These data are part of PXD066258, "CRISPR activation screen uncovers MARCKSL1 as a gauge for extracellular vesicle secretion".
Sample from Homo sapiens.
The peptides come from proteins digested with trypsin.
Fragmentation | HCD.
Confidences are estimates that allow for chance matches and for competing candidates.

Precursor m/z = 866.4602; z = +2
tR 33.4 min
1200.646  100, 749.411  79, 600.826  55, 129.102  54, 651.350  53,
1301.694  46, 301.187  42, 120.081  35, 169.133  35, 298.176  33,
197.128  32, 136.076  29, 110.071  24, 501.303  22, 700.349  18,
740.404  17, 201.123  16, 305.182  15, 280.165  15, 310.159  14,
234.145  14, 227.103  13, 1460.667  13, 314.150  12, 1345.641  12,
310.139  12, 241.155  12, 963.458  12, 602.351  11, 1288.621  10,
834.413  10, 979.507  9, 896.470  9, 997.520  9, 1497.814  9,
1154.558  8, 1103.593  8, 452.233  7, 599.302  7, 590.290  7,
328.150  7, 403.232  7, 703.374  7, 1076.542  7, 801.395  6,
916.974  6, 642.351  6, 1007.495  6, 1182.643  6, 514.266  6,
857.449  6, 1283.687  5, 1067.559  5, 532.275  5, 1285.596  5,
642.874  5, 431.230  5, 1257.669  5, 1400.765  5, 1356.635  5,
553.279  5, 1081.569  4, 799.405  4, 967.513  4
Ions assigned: 234.145 [y2]; 305.182 [y3]; 501.303 [y5]; 602.351 [y6]; 1103.593 [y8]; 1200.646 [y9]; 600.826 [y9++]; 1301.694 [y10]; 651.350 [y10++]; 1400.765 [y11]; 1497.814 [y12]; 431.230 [b4]; 532.275 [b5]; 129.102 [y1-H2O]; 1182.643 [y9-H2O]; 1283.687 [y10-H2O]; 642.351 [y10-H2O++]; 740.404 [y12-H2O++]; 314.150 [b3-H2O]; 514.266 [b5-H2O]; 403.232 [a4]; 857.449 [precursor-H2O++]; 169.133 [int(PV-CO)]; 197.128 [int(PV)]; 201.123 [int(VT)]; 280.165 [int(PVT-H2O)]; 298.176 [int(PVT)]; 452.233 [int(PK(+226.08))]; 553.279 [int(TPK(+226.08))]; 599.302 [int(PK(+226.08)F)]; 700.349 [int(TPK(+226.08)F)]; 896.470 [int(PVTPK(+226.08)F)]; 120.081 [Imm-F]
Peptide candidates:
  FSPVTPK(+226.08)FTPVASK [probable]
Modified residues: biotinylation on K7
Monoisotopic mass: 1730.9066 Da
Precursor error: -0.4 ppm
Intensity explained: 63%
Backbone bonds with an ion: 9 of 13
Protein: Zyxin (ZYX, Q15942)
Species: Homo sapiens
Measured neutral mass: 1730.906 Da
Residues the ladder does not order: F1-S2, K7-F8, P10-V11, S13-K14